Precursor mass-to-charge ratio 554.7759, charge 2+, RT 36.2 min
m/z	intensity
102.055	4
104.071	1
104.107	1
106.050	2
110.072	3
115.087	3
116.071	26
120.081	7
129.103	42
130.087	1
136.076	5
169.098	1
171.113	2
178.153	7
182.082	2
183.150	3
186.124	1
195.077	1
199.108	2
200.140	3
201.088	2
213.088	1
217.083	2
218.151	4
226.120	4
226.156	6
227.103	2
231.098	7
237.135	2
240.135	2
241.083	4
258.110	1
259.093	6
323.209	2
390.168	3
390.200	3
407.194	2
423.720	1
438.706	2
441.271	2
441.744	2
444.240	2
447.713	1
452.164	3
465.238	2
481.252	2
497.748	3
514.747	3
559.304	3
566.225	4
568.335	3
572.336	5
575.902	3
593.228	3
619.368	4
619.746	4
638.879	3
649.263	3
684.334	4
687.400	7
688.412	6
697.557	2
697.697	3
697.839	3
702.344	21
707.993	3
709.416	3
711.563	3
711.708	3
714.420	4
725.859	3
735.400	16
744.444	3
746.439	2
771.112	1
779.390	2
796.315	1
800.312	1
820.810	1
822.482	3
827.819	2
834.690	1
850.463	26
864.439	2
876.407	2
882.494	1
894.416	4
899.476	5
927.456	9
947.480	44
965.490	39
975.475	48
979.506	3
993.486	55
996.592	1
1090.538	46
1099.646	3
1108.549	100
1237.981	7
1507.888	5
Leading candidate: EEYKRMGVP
Chance of being right: 0.99
Close rivals: nothing close
Elemental formula: C48H77N13O15S
Precursor mass error: -0.9 ppm
Share of listed intensity explained: 48%
Precursor neutral mass: 1107.537 Da
Order taken from the database: R5-G7
Peak identities: a1 102.055, y1 116.071, immonium Y 136.076, a2 231.098, b2-H2O 241.083, b2 259.093, b7-H2O++ 438.706, int. RMGV 444.240, b7++ 447.713, y8-H2O++ 481.252, y5 559.304, y6 687.400, y7 850.463, b7-H2O 876.407, b7 894.416, a8 965.490, b8-H2O 975.475, y8 979.506, b8 993.486, precursor 1108.549

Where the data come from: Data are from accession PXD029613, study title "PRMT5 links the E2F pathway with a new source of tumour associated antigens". The sample under study is from Homo sapiens. Conditions of this sample: strain: HCT116; material: colon cancer cells. The workflow contained no protease digestion step. MS used: Orbitrap Fusion Lumos.